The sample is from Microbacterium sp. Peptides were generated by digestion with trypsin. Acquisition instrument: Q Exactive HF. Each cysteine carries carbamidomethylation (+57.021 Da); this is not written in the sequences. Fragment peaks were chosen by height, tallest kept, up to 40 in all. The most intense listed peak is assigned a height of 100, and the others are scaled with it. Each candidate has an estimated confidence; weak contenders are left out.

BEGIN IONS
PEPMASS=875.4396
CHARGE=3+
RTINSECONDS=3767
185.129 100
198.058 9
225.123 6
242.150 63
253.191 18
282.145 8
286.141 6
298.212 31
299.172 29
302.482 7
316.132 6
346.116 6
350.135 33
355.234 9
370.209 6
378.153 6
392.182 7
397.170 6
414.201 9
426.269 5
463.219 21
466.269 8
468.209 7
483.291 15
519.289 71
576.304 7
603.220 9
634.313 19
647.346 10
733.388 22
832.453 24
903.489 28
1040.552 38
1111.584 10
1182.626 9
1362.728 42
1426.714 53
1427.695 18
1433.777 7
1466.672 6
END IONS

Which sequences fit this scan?
AILQGLDAGCQAPM[+15.9949]AAHAVVDGSSIR
Match confidence: 99%

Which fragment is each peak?
519.289: y5, 634.313: y6, 733.388: y7, 832.453: y8, 903.489: y9, 1040.552: y10, 1111.584: y11, 1182.626: y12, 1426.714: y14, 185.129: b2, 298.212: b3, 426.269: b4, 483.291: b5, 466.269: b5-NH3, 242.150: internal LQ, 286.141: internal GLD, 299.172: internal LQG, 316.132: internal APM[+15.9949], 346.116: internal GCQ, 355.234: internal ILQ, 414.201: internal QGLD

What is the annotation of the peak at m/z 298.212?
The signal at m/z 298.212 is annotated b3: the first 3 residues (AIL), charge 1+.

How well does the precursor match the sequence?
Calculated m/z: 875.4355; error: +4.7 ppm.